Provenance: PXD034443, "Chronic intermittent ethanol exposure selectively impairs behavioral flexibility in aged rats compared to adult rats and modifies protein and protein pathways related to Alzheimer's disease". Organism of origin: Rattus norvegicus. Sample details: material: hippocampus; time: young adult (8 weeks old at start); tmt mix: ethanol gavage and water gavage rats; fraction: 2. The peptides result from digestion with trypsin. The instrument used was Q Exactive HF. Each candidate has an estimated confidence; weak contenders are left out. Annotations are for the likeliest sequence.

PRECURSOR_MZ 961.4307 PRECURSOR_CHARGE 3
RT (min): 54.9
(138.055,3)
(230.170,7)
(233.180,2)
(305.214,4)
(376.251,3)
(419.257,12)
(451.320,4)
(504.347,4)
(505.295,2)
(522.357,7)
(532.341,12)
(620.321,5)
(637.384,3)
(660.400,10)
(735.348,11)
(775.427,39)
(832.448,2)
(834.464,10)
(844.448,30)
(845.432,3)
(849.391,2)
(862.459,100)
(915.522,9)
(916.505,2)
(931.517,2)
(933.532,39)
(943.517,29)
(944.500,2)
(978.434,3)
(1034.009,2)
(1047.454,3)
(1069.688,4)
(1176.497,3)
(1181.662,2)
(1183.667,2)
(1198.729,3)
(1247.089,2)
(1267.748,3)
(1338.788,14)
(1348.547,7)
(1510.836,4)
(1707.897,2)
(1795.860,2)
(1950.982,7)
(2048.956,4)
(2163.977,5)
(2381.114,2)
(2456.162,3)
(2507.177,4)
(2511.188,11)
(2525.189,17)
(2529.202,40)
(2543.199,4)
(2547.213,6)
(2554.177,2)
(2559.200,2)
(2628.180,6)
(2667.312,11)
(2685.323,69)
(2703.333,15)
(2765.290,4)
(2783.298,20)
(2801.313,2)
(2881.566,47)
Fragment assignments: cleaved tag 305.21, b1 376.25, y1 451.32, y2-H2O 504.35, b2 505.30, y2 522.36, b3 620.32, y3 637.38, b4 735.35, b6 849.39, b7 978.43, b8-H3PO4 1047.45, y4 1069.69, b9-H3PO4 1176.50, y5 1198.73, y6-H3PO4 1267.75, y7-H3PO4 1338.79, b11-H3PO4 1348.55, y9-H3PO4 1510.84
Match: [TMTpro]-AEDDGGES[Phospho]EGDAS[Phospho]EK[TMTpro]DAK[TMTpro], 90%
Precursor error: -0.8 ppm | Bonds covered: 11 of 17 | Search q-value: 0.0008